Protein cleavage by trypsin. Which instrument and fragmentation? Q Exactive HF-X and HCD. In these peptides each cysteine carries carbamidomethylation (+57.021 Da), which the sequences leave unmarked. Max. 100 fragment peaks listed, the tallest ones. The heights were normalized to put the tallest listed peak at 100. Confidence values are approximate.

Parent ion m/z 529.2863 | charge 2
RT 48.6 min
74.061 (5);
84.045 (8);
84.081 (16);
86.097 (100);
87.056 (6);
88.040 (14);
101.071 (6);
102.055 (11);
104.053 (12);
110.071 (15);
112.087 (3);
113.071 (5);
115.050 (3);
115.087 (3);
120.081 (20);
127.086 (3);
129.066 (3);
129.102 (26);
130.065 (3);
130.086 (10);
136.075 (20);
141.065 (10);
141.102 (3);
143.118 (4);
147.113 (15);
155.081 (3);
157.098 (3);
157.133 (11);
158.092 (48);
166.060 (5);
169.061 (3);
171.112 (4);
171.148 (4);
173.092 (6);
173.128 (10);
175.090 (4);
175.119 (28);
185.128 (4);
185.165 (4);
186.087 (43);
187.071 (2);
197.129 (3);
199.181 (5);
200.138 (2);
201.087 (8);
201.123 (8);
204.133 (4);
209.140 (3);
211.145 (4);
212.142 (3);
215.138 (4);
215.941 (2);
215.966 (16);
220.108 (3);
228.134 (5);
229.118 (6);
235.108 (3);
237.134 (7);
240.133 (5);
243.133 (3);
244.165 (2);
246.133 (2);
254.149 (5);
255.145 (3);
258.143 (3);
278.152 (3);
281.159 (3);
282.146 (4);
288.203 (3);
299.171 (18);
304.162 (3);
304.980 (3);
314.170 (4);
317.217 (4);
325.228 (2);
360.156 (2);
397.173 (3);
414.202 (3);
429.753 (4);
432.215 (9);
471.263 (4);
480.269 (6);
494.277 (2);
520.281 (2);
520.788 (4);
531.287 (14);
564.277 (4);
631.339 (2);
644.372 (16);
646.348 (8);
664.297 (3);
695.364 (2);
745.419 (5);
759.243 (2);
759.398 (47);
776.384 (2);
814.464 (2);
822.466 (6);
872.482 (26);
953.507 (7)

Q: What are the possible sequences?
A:
#1 NAIDLVQER (almost certain)

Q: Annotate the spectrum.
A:
84.05  immonium E-H2O
86.10  immonium L/I
87.06  a1
88.04  immonium D
101.07  immonium Q
102.06  immonium E
112.09  immonium R-NH3
157.13  int(AI-CO)
158.09  a2
169.06  b2-NH3
175.12  y1
185.13  int(AI)
186.09  b2
200.14  int(VQ-CO)
201.12  int(ID-CO)
228.13  int(VQ)
229.12  int(ID)
281.16  b3-H2O
282.15  b3-NH3
299.17  b3
304.16  y2
397.17  b4-NH3
414.20  b4
432.22  y3
520.28  prec-H2O 2+
531.29  y4
644.37  y5
759.40  y6
872.48  y7

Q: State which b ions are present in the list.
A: b2, b3 and b4.